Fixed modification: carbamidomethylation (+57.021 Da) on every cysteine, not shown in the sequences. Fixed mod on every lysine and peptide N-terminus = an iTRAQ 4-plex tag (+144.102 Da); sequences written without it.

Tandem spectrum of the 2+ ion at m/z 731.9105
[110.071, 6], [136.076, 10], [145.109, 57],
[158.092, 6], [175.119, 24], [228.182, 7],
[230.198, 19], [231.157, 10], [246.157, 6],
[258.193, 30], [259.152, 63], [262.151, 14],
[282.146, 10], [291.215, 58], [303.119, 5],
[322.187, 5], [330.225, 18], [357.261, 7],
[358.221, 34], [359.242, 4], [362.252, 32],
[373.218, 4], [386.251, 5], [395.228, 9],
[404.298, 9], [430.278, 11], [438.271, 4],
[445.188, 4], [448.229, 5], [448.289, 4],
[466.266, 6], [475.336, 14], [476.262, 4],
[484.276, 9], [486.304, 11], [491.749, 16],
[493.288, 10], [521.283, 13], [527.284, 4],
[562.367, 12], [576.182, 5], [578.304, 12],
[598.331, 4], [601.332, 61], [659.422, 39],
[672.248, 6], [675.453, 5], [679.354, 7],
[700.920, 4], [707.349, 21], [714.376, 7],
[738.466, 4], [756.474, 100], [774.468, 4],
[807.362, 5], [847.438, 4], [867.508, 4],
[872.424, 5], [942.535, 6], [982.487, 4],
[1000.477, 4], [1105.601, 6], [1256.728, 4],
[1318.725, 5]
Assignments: y1 at 291.215, y2 at 362.252, y3 at 475.336, y4 at 562.367, y5 at 659.422, y6 at 756.474, y8 at 942.535, y9 at 1105.601, b1 at 259.152, b2 at 358.221, b3 at 521.283, b4 at 578.304, b5 at 707.349, y6-H2O at 738.466, y7-H2O at 867.508, a1 at 231.157, a2 at 330.225, a3 at 493.288, a5 at 679.354, int(PPS) at 282.146, int(PPSL) at 395.228, int(PPSLA) at 466.266, imm(Y) at 136.076, intact tag at 145.109
What it could be:
  NVYGEPPSLAK	very high
Monoisotopic mass: 1461.8071 Da
Precursor error: -0.5 ppm
Share of listed intensity explained: 61%
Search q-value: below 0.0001
Organism: Mus musculus
Neutral mass: 1461.806 Da

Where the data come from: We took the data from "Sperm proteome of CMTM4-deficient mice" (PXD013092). The sample was prepared from Mus musculus. Cmtm4 knockout mice made by CRISPR-Cas9 show male infertility. Sperm proteins from pooled knockout and wild-type mice were compared by iTRAQ-labelled quantitative proteomics. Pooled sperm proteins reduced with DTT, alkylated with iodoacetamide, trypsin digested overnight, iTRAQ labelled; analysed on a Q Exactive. Conditions of this sample: material: sperm; itraq mix: Cmtm4 knockout and wild type. The peptides result from digestion with trypsin. Instrument: Q Exactive.